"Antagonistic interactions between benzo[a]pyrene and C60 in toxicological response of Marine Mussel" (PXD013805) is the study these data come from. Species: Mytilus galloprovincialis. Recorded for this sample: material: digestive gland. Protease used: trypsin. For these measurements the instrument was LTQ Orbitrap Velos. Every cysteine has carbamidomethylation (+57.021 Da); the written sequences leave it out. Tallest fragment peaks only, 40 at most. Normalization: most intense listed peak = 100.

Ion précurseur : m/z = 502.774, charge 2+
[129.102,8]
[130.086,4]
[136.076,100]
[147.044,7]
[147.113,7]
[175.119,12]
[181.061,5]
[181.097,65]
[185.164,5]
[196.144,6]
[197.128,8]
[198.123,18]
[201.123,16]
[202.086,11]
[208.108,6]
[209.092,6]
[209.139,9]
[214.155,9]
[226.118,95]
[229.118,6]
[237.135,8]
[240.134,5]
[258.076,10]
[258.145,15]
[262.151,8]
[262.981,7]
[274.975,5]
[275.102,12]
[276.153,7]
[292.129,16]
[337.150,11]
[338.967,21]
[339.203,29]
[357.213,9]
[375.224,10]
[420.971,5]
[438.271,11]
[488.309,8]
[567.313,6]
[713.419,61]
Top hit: YQPQIVEK
Probability: 0.99
Formula: C46H73N11O14
Share of listed intensity explained: 46%
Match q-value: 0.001
Measured neutral mass: 1003.533 Da
Residues whose order the peaks leave open: Y1-Q2, P3-Q4
Peak annotations:
[129.102,8] <y1-H2O>
[130.086,4] <y1-NH3>
[136.076,100] <immonium Y>
[147.044,7] <?>
[147.113,7] <y1>
[175.119,12] <?>
[181.061,5] <?>
[181.097,65] <?>
[185.164,5] <?>
[196.144,6] <?>
[197.128,8] <?>
[198.123,18] <?>
[201.123,16] <?>
[202.086,11] <?>
[208.108,6] <?>
[209.092,6] <?>
[209.139,9] <?>
[214.155,9] <?>
[226.118,95] <?>
[229.118,6] <?>
[237.135,8] <?>
[240.134,5] <?>
[258.076,10] <?>
[258.145,15] <y2-H2O>
[262.151,8] <?>
[262.981,7] <?>
[274.975,5] <?>
[275.102,12] <b2-NH3>
[276.153,7] <y2>
[292.129,16] <b2>
[337.150,11] <?>
[338.967,21] <?>
[339.203,29] <int(PQI)>
[357.213,9] <y6++>
[375.224,10] <y3>
[420.971,5] <?>
[438.271,11] <int(PQIV)>
[488.309,8] <y4>
[567.313,6] <int(PQIVE)>
[713.419,61] <y6>